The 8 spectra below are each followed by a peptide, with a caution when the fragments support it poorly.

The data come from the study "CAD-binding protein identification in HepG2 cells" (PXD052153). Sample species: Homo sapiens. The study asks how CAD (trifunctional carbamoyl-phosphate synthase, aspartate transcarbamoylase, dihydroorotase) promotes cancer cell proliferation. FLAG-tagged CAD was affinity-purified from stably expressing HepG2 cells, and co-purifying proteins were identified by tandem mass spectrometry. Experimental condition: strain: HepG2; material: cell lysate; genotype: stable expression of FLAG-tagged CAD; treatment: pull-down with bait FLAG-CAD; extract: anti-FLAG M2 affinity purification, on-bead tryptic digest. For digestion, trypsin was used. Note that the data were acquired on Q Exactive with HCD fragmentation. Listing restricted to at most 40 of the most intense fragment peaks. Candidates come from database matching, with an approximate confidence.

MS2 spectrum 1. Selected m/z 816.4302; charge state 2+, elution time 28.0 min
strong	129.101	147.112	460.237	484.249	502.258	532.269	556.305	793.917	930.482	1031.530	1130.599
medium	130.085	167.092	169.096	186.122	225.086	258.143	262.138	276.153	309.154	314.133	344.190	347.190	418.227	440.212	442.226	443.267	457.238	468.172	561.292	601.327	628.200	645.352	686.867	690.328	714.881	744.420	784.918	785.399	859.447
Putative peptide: SATK[Glutaryl]VTADVINAAEK (0.90)
Ion assignments: 129.101 [y(1)-H2O], 130.085 [y(1)-NH3], 147.112 [y(1)], 258.143 [y(2)-H2O], 276.153 [y(2)], 347.190 [y(3)], 418.227 [y(4)], 442.226 [int(DVIN)], 532.269 [y(5)], 645.352 [y(6)], 686.867 [y(12) 2+], 744.420 [y(7)], 859.447 [y(8)], 930.482 [y(9)], 1031.530 [y(10)], 1130.599 [y(11)]

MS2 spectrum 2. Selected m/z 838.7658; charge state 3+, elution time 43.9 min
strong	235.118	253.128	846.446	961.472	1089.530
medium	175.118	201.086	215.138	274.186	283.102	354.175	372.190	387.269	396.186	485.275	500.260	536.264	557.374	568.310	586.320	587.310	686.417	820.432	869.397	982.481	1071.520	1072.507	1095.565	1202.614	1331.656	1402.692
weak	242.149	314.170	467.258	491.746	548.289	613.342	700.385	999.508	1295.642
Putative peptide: [Carbamidomethyl]-QNLSKEELIAELQDC[Carbamidomethyl]EGLIVR (0.30); other (0.70)
Ion assignments: 175.118 [y(1)], 201.086 [int(AE)], 242.149 [int(LQ)], 274.186 [y(2)], 283.102 [b(2)-NH3], 314.170 [int(IAE)], 387.269 [y(3)], 396.186 [b(3)-NH3], 491.746 [b(8)-NH3 2+], 500.260 [b(8) 2+], 536.264 [y(9)-H2O 2+], 548.289 [b(9)-NH3 2+], 557.374 [y(5)], 686.417 [y(6)], 846.446 [y(7)], 869.397 [b(7)-NH3], 961.472 [y(8)], 982.481 [b(8)-NH3], 999.508 [b(8)], 1071.520 [y(9)-H2O], 1072.507 [y(9)-NH3], 1089.530 [y(9)], 1095.565 [b(9)-NH3], 1202.614 [y(10)], 1295.642 [b(11)-NH3], 1331.656 [y(11)], 1402.692 [y(12)]

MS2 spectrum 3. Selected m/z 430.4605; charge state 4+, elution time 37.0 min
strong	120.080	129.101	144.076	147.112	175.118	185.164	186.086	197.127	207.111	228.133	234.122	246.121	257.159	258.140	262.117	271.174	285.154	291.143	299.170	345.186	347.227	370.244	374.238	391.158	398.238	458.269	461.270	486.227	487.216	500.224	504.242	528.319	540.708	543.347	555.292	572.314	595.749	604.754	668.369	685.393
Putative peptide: LGGAVLSFSEATSSVQK plus a calcium ion in place of two protons (+37.947 Da), site not determined (0.40); other (0.60)
Ion assignments: 120.080 [Imm-F], 129.101 [y(1)-H2O], 147.112 [y(1)], 186.086 [int(GGA)], 228.133 [b(3)], 257.159 [y(2)-H2O], 258.140 [y(2)-NH3], 271.174 [a(4)], 285.154 [int(GGAV)], 299.170 [b(4)], 370.244 [a(5)], 374.238 [y(3)], 398.238 [b(5)], 461.270 [y(4)], 595.749 [y(11)-H2O 2+], 604.754 [y(11) 2+]

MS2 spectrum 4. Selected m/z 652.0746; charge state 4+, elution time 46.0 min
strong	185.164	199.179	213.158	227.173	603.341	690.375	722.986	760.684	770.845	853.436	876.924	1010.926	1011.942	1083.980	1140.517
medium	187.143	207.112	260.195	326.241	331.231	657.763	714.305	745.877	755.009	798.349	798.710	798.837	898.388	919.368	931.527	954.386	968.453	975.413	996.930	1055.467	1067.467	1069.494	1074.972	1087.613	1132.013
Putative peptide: VLILGSGGLSIGQAGEFDYSGSQAIK, carrying a calcium ion in place of two protons (+37.947 Da) at an undetermined site (0.90)
Ion assignments: 185.164 [a(2)], 199.179 [int(LI-CO)], 213.158 [b(2)], 227.173 [int(LI)], 260.195 [y(2)], 326.241 [b(3)], 331.231 [y(3)], 603.341 [y(6)], 690.375 [y(7)], 853.436 [y(8)], 898.388 [y(17) 2+], 968.453 [y(9)], 1011.942 [y(20) 2+], 1055.467 [y(21) 2+], 1074.972 [y(22)-H2O 2+], 1083.980 [y(22) 2+], 1132.013 [y(23)-NH3 2+], 1140.517 [y(23) 2+]

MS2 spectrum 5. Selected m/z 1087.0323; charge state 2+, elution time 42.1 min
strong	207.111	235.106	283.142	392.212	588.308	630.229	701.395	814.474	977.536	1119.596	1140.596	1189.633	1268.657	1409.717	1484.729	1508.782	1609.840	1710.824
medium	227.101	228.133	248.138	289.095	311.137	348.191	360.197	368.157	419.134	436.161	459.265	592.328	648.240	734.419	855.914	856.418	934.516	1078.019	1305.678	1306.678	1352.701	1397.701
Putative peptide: QFC[Carbamidomethyl]QTVGYPC[Carbamidomethyl]VVRPSYVL (0.90)
Ion assignments: 248.138 [a(2)], 419.134 [b(3)-NH3], 436.161 [b(3)], 648.240 [b(5)-NH3], 734.419 [y(6)], 1078.019 [precursor-H2O 2+], 1189.633 [y(10)], 1352.701 [y(11)], 1409.717 [y(12)], 1508.782 [y(13)], 1609.840 [y(14)]

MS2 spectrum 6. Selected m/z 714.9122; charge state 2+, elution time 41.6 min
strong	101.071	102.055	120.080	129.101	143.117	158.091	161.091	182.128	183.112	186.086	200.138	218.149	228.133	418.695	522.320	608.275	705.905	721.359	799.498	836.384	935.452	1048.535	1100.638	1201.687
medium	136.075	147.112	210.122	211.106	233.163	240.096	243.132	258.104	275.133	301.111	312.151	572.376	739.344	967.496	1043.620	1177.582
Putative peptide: QVTGPFNLQLIAK (0.99)
Ion assignments: 101.071 [a(1)], 120.080 [Imm-F], 129.101 [y(1)-H2O], 147.112 [y(1)], 200.138 [a(2)], 210.122 [b(2)-H2O], 211.106 [b(2)-NH3], 218.149 [y(2)], 228.133 [b(2)], 312.151 [b(3)-NH3], 572.376 [y(5)], 705.905 [precursor-H2O 2+], 799.498 [y(7)], 967.496 [b(9)-H2O], 1043.620 [y(9)], 1100.638 [y(10)], 1201.687 [y(11)]

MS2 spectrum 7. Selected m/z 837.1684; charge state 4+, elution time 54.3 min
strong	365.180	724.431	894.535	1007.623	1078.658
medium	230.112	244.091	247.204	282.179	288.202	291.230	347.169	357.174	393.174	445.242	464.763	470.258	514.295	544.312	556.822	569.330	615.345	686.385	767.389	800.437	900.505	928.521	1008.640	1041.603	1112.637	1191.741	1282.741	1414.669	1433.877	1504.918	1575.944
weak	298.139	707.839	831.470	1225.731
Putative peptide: [Carbamidomethyl]-ADIIVSELLGSFADNELSPEC[Carbamidomethyl]LDGAQHFLK (0.30); AD[Carbamidomethyl]IIVSELLGSFADNELSPEC[Carbamidomethyl]LDGAQHFLK (0.05); other (0.65)
Localization is not certain.
Ion assignments for the leading candidate: 244.091 [b(2)], 357.174 [b(3)], 470.258 [b(4)], 569.330 [b(5)], 707.839 [y(12) 2+], 767.389 [b(7)-H2O], 800.437 [y(7)], 1414.669 [y(12)]

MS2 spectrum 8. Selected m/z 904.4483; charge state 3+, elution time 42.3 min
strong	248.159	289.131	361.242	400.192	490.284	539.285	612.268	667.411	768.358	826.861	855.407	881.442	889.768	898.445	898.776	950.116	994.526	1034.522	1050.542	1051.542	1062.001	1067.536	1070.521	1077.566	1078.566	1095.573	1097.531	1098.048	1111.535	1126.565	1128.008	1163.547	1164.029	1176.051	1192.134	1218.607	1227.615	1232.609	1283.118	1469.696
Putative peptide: unassigned